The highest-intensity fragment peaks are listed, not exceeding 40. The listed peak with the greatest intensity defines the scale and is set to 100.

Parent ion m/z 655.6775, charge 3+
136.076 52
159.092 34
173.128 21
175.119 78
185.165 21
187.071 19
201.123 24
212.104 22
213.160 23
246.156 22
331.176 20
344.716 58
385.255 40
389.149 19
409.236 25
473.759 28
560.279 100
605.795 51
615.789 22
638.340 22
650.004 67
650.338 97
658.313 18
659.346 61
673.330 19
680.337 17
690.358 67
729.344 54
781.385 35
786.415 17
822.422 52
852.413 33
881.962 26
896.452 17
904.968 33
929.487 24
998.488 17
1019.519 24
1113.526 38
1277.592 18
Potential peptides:
#1 RYLAGELSEEEFRPLR, probability 0.90
Formula: C87H137N25O27
Calculated monoisotopic mass: 1964.0116 Da
Precursor error: -0.5 ppm
Backbone bonds with an ion: 7 of 15
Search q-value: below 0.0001
Observed mass: 1964.011 Da
Residues whose order the peaks leave open: Y2-E6, L7-E9, F12-R13, P14-L15
Matched peaks: 136.076 is Y immonium, 173.128 is int LS-CO, 175.119 is y1, 187.071 is int GE, 201.123 is int LS, 344.716 is y5++, 385.255 is y3, 409.236 is y6++, 473.759 is y7++, 638.340 is y10++, 650.004 is precursor-NH3+++, 650.338 is precursor-NH3+++ M+1, 673.330 is b6-NH3, 690.358 is b6, 786.415 is b7-NH3, 896.452 is y15-NH3++, 904.968 is y15++, 929.487 is y7-NH3, 1019.519 is b9, 1277.592 is b11

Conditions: Digestion enzyme: trypsin. MS instrument: Q Exactive.